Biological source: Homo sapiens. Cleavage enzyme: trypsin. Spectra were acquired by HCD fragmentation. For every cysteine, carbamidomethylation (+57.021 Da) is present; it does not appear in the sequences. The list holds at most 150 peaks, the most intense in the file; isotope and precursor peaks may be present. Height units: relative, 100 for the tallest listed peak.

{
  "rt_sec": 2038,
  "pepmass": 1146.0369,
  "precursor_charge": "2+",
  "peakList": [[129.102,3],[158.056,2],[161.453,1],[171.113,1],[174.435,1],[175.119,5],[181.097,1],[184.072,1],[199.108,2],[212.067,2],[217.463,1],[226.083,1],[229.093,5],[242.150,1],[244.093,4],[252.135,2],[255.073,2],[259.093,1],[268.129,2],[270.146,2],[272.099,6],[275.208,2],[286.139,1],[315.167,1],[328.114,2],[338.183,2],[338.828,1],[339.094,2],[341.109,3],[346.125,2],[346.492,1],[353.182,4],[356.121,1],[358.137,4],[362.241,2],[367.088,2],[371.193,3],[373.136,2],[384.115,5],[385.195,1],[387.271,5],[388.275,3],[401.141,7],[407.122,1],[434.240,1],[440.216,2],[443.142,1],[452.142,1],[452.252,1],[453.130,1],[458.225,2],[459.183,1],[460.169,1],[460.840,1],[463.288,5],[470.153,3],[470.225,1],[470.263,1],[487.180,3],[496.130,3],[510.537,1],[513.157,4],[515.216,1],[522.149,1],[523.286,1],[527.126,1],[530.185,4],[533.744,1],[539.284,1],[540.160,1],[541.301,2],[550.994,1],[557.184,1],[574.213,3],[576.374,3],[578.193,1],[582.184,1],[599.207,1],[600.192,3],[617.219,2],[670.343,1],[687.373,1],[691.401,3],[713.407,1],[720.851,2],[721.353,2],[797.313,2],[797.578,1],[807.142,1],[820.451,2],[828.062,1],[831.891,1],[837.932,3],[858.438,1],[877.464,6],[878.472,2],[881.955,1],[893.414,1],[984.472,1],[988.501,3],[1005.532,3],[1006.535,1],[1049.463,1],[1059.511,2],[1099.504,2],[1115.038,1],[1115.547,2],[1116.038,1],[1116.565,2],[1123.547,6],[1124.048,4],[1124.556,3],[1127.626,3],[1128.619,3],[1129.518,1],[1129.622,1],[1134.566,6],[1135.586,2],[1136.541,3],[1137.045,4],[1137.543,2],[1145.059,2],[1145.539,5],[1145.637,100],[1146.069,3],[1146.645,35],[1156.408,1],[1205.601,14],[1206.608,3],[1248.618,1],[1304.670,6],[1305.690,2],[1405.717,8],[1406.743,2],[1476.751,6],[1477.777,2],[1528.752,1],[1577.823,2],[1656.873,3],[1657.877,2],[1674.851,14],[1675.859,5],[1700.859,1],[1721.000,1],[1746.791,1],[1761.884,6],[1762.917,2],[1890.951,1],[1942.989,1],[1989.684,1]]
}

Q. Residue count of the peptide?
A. Peptide length = 21 residues.

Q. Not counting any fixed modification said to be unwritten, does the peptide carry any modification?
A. Yes, this peptide carries carbamylation on the N-terminus.

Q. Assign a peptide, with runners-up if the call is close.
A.
1) (carb)-NNEESPTATVAEQGEDITSKK 99%

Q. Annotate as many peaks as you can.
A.
129.102	y1-H2O
158.056	b1
171.113	int VA
181.097	int PT-H2O
199.108	int PT
226.083	int NE-H2O
244.093	int NE
252.135	int PTA-H2O
255.073	b2-NH3
259.093	int EE
268.129	int SPT-H2O
270.146	int PTA
272.099	b2
275.208	y2
286.139	int SPT
328.114	int EES-H2O
346.125	int EES
362.241	y3
371.193	int PTAT
373.136	int NEE
384.115	b3-NH3
401.141	b3
460.169	int NEES
463.288	y4
470.263	int PTATV
513.157	b4-NH3
530.185	b4
541.301	int PTATVA
576.374	y5
599.207	b5-H2O
600.192	b5-NH3
617.219	b5
691.401	y6
797.313	b7-H2O
837.932	y16^2
877.464	y8
878.472	y8 13C
988.501	y9-NH3
1005.532	y9
1006.535	y9 13C
1116.565	y10-H2O
1134.566	y10
1205.601	y11
1206.608	y11 13C
1304.670	y12
1405.717	y13
1476.751	y14
1674.851	y16
1675.859	y16 13C
1761.884	y17